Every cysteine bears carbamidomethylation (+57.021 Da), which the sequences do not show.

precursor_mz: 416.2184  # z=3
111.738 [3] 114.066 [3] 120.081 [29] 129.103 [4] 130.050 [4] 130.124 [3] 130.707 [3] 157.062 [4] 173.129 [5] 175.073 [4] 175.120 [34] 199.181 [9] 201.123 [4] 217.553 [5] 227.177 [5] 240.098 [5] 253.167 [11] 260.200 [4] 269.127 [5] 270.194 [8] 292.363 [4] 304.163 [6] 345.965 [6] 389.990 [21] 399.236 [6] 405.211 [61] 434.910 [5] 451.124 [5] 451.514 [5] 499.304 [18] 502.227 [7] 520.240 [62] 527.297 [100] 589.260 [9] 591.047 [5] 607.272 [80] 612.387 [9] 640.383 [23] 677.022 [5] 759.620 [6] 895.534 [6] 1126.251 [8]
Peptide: LREQLSDTER
Confidence in the match: firm, 99%
Other contenders: none close
PTMs: none
Chemical formula: C50H87N17O20
Precursor error: +1.6 ppm
Protein match: Coiled-coil alpha-helical rod protein 1 (CCHCR1, Q8TD31)
Residues: 612-621
Observed mass: 1245.633 Da
Order not fixed by the main ion series: L1-R2
Peak labels: 173.13 internal LS-CO, 175.12 y1, 201.12 internal LS, 253.17 b2-NH3, 270.19 b2, 304.16 y2, 399.24 b3, 405.21 y3, 499.30 a4, 502.23 y4-H2O, 520.24 y4, 527.30 b4, 589.26 y5-H2O, 607.27 y5, 612.39 a5, 640.38 b5

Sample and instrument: This one is from Homo sapiens. Cleaved with trypsin. Dissociation method: HCD.